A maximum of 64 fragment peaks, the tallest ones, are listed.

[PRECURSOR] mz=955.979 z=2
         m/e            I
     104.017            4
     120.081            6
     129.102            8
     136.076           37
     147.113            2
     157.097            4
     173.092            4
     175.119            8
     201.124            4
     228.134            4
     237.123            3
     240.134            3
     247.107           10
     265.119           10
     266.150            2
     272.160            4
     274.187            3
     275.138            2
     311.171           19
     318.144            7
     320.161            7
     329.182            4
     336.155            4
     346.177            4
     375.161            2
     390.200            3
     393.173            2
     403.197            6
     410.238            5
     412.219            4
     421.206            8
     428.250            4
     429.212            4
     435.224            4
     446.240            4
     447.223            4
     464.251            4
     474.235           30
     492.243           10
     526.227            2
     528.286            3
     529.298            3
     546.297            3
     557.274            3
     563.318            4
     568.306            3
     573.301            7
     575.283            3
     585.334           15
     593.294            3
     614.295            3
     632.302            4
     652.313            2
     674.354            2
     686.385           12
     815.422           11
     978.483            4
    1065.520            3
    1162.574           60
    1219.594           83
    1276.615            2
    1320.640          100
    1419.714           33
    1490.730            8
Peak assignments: 129.102 -> a2 | 136.076 -> imm Y | 157.097 -> b2 | 173.092 -> TA internal | 175.119 -> y1 | 201.124 -> VT internal | 237.123 -> YT-28 internal | 247.107 -> YT-18 internal | 265.119 -> YT internal | 272.160 -> TAV internal | 274.187 -> y2 | 318.144 -> YTA-18 internal | 320.161 -> b3 | 329.182 -> AVTG internal | 336.155 -> YTA internal | 403.197 -> b4-18 | 421.206 -> b4 | 435.224 -> VYTA internal | 464.251 -> a5 | 474.235 -> b5-18 | 492.243 -> b5 | 568.306 -> y5-17 | 573.301 -> b6-18 | 585.334 -> y5 | 652.313 -> y12-17^2 | 674.354 -> b7-18 | 686.385 -> y6 | 815.422 -> y7 | 978.483 -> y8 | 1065.520 -> y9 | 1162.574 -> y10 | 1219.594 -> y11 | 1320.640 -> y12 | 1419.714 -> y13 | 1490.730 -> y14
Peptide matches:
1) GVYTAVTGPSYETPAE(+14.02)VR (highly likely, 85%)
2) something else (less likely, 15%)
Monoisotopic mass: 1909.9422 Da; Share of listed intensity explained: 83%; Protein's organism: Bacillus subtilis; Precursor neutral mass: 1909.943 Da

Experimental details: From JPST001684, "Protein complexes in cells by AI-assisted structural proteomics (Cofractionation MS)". The sample originates from Bacillus subtilis subsp. subtilis str. 168. Protease: trypsin. The peptides were measured on Q Exactive.